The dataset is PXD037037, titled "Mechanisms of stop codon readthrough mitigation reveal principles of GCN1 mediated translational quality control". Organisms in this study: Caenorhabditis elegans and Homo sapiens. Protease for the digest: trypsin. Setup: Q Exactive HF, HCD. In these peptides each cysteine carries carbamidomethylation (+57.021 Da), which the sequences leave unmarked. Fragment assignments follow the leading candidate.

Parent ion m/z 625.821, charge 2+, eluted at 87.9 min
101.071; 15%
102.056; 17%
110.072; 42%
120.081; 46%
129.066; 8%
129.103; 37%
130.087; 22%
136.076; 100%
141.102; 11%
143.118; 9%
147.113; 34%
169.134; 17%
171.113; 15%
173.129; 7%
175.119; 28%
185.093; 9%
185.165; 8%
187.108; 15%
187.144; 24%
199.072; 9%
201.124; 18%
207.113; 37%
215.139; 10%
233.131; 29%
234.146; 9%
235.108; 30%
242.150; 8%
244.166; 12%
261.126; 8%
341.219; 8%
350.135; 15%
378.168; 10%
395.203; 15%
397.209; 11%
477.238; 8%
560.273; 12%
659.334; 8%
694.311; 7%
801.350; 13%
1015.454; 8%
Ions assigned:
147.11	y(1)
234.15	y(2)
397.21	y(3)
560.27	y(4)
659.33	y(5)
215.14	b(2)
129.10	y(1)-H2O
130.09	y(1)-NH3
187.14	a(2)
378.17	DYV internal
477.24	DYVV internal
136.08	Y immonium
Hits:
  ITDYVVYYSK 99%
Mods: none; Molecular formula: C60H87N11O18; Calculated mass: 1249.6231 Da; Explained intensity: 38%; Backbone bonds with an ion: 6 of 9; Taxon: Caenorhabditis elegans; Stretches of unproven order: I1-T2, D3-V5